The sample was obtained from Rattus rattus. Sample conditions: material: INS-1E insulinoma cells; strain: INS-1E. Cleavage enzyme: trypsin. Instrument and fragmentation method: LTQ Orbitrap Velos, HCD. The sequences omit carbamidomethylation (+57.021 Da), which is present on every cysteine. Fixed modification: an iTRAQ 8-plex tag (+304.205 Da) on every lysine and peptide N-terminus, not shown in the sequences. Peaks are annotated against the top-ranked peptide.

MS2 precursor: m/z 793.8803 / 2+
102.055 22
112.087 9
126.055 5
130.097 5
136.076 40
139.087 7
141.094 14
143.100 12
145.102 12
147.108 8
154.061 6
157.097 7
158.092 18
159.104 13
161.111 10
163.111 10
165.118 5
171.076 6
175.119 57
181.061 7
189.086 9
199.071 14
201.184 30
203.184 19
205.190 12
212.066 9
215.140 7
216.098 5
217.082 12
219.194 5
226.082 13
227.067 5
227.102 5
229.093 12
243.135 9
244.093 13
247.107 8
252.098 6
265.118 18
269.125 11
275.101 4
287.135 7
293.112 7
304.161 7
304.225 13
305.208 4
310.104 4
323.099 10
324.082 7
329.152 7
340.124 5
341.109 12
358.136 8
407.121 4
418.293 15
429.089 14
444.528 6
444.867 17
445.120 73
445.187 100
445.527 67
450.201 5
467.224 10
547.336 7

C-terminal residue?
Arginine, i.e. R.

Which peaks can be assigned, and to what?
y1 = 175.119, y2 = 304.161, y3 = 467.224, b1 = 418.293, b2 = 547.336, y1-NH3 = 158.092, y2-NH3 = 287.135, y3-NH3 = 450.201, immonium E = 102.055, immonium R-NH3 = 112.087, immonium Y = 136.076, tag ion = 305.208

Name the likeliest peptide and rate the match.
LESENNEYER (confidence 0.99)

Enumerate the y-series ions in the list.
y1, y2 and y3.